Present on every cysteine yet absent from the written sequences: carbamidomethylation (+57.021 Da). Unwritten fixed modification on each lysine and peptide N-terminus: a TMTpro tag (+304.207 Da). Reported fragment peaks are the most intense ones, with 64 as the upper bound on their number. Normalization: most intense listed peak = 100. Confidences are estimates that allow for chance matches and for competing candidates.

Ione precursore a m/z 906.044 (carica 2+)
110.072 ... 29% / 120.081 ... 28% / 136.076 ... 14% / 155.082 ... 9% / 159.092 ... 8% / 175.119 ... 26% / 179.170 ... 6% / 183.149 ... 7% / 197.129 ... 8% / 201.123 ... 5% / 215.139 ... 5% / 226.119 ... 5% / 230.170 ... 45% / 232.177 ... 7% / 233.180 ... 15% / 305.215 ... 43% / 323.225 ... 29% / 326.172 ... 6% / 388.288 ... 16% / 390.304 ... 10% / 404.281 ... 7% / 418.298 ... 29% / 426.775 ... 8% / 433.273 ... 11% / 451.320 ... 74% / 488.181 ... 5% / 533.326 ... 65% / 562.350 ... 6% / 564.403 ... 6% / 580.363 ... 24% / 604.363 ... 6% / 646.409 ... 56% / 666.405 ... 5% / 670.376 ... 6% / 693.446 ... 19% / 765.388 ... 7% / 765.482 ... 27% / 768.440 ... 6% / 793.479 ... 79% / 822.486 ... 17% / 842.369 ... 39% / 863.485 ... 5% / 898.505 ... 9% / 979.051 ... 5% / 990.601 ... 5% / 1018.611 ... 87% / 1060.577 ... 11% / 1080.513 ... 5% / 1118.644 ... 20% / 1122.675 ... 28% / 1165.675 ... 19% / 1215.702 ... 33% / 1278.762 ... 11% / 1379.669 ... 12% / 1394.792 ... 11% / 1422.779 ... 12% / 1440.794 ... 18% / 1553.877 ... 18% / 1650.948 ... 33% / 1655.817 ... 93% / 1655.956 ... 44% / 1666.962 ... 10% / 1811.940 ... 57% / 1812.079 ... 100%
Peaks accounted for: 120.081 is immonium F; 305.215 is intact tag; 326.172 is int PVE; 390.304 is a1+; 418.298 is b1+; 451.320 is y1+; 533.326 is b2+; 562.350 is y2-H2O+; 580.363 is y2+; 646.409 is b3+; 693.446 is y3+; 765.482 is a4+; 793.479 is b4+; 822.486 is y4+; 1018.611 is y6+; 1118.644 is b7+; 1165.675 is y7+; 1278.762 is y8+
Putative peptide: LDLFPVELEK (99%)
Modified residues: only the fixed ones
Calculated monoisotopic mass: 1810.0737 Da
Share of listed intensity explained: 42%
Source protein: Neurabin-2 (PPP1R9B, A0A9F2NB34)
Order not fixed by the main ion series: P5-V6

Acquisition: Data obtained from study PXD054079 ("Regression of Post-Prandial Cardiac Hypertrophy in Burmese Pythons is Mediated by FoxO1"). Sample origin: Python bivittatus. Sample details: material: heart ventricle tissue; mixed: pooled feeding timepoints (TMT multiplex). Proteolytic enzyme: trypsin. The mass spectrometer used for acquisition was Q Exactive HF-X. Multiply charged fragments may be listed at their singly charged m/z, since the data were charge-deconvoluted.